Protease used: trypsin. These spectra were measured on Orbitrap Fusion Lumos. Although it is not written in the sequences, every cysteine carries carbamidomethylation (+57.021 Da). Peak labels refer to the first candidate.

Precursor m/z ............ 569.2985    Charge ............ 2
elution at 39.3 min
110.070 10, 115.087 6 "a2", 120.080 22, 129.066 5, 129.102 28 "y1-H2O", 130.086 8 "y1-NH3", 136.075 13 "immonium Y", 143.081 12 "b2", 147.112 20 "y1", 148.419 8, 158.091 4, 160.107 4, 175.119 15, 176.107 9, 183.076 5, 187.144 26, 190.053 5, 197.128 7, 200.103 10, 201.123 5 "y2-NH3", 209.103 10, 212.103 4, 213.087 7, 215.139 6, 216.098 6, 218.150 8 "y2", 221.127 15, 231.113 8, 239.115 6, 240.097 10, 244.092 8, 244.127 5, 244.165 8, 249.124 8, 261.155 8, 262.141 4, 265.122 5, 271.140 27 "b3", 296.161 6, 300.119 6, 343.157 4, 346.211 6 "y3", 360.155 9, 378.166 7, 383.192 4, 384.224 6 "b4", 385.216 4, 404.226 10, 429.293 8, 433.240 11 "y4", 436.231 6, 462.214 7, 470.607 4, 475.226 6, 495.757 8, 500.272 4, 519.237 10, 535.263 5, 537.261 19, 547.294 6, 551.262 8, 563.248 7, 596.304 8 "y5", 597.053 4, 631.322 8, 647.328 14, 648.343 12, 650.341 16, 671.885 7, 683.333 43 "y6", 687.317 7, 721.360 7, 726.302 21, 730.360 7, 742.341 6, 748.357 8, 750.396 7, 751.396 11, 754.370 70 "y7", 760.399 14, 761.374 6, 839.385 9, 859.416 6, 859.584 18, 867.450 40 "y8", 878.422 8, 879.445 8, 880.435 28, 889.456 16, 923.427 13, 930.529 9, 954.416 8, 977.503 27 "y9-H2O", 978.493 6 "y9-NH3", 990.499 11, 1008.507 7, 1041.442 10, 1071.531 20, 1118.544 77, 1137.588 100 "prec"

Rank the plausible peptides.
1. AAQLASYSQAK [confident]

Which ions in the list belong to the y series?
y1, y2, y3, y4, y5, y6, y7 and y8.

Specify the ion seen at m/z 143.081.
What appears at m/z 143.081 is b2, namely the first 2 residues (AA), charge 1+.